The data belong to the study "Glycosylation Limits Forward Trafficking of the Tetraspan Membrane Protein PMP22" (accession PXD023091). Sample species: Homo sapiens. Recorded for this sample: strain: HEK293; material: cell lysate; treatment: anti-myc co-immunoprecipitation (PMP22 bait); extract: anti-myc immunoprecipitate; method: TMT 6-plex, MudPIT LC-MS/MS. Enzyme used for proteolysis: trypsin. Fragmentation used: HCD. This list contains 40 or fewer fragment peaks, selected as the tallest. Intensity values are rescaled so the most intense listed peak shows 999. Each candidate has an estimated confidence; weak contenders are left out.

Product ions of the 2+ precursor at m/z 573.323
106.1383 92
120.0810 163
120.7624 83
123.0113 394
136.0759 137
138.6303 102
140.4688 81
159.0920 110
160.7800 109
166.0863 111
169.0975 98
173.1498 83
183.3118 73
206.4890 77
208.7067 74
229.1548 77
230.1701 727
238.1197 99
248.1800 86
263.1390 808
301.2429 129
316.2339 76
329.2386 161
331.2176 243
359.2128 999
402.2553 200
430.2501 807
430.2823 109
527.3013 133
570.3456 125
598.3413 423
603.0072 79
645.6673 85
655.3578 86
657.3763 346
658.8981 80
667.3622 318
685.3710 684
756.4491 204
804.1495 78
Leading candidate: (+229.16)-EAPASVVPF [99%]
Theoretical neutral mass: 1144.6331 Da
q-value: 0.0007
Species: Homo sapiens
Neutral mass: 1144.631 Da
Fragment matches: 359.2128 [b1], 263.1390 [y2], 430.2501 [b2], 230.1701 [intact tag], 685.3710 [b5], 598.3413 [b4], 657.3763 [a5], 667.3622 [b5-18], 331.2176 [a1], 402.2553 [a2], 120.0810 [immonium F], 527.3013 [b3], 570.3456 [a4], 166.0863 [y1], 169.0975 [int(AP)]